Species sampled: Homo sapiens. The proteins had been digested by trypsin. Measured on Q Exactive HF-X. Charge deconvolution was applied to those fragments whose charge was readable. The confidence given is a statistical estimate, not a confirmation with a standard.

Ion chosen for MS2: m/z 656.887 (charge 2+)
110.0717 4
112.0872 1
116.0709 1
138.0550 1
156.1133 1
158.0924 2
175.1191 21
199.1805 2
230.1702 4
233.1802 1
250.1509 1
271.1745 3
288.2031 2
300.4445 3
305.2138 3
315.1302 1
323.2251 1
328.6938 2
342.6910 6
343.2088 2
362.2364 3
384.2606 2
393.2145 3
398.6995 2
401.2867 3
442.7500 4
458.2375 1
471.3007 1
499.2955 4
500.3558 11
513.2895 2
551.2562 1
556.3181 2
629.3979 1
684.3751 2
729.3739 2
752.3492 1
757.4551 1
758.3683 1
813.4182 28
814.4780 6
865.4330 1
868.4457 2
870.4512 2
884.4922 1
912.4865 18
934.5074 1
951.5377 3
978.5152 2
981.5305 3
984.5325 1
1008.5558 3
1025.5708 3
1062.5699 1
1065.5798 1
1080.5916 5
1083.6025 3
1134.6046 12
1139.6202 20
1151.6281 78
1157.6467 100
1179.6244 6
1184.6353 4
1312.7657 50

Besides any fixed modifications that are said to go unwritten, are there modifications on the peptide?
Yes, record a TMTpro tag on the N-terminus.

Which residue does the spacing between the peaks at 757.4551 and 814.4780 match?
The peaks are 57.0229 apart, matching glycine (G) with residue mass 57.0215.

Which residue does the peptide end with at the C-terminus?
Arginine (R)

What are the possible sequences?
1) (tmtpro)-GHGQEVLIR (confidence 99%)

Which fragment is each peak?
175.1191 y1 | 288.2031 y2 | 401.2867 y3 | 500.3558 y4 | 629.3979 y5 | 757.4551 y6 | 814.4780 y7 | 951.5377 y8 | 362.2364 b1 | 499.2955 b2 | 556.3181 b3 | 684.3751 b4 | 342.6910 b4^2 | 813.4182 b5 | 912.4865 b6 | 1025.5708 b7 | 513.2895 b7^2 | 158.0924 y1-NH3 | 271.1745 y2-NH3 | 384.2606 y3-NH3 | 934.5074 y8-NH3 | 398.6995 b5-NH3^2 | 471.3007 a2 | 884.4922 a6 | 1312.7657 precursor | 315.1302 int. GQE | 110.0717 Imm-H | 112.0872 Imm-R-NH3 | 305.2138 tag ion

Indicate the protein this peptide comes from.
Myoglobin (MB, P02144), residues 24 to 32 (other genes whose proteins hold it: 1).